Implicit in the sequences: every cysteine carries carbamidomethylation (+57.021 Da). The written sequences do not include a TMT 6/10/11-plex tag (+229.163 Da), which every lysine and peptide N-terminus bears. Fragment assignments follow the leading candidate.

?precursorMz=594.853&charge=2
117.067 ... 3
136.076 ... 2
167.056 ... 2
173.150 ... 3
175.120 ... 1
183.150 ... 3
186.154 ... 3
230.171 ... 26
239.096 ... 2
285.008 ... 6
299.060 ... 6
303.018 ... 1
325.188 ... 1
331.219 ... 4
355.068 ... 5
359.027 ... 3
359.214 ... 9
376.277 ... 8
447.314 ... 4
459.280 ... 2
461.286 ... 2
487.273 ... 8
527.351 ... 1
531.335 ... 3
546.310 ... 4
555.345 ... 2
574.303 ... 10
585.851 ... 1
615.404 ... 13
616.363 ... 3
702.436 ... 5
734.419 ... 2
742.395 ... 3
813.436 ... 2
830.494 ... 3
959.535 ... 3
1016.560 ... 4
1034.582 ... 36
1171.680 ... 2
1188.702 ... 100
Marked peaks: y1 = 376.28; y2 = 447.31; y4 = 615.40; y5 = 702.44; y6 = 830.49; b1 = 359.21; b2 = 487.27; b3 = 574.30; b5 = 742.40; b6 = 813.44; a1 = 331.22; a2 = 459.28; a3 = 546.31; parent-18(2+) = 585.85; parent = 1188.70; cleaved tag = 230.17
Sequences that fit:
- EQSPAAK (very strong)
Modifications: only the fixed ones; Formula: C46[13C]8H91N11[15N]2O16; Share of listed intensity explained: 67%; Bonds covered: 5 of 6; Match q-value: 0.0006; Protein's organism: Cupriavidus necator; Precursor neutral mass: 1187.691 Da; Peptide ends: one end was not made by the enzyme

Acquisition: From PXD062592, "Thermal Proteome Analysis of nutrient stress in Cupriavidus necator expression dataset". The material is from Cupriavidus necator H16. Recorded for this sample: strain: H16; material: cells. Protease used: trypsin. Instrument used: Q Exactive. The peak lists were processed by MaxQuant, which moves fragments of known charge to their 1+ m/z.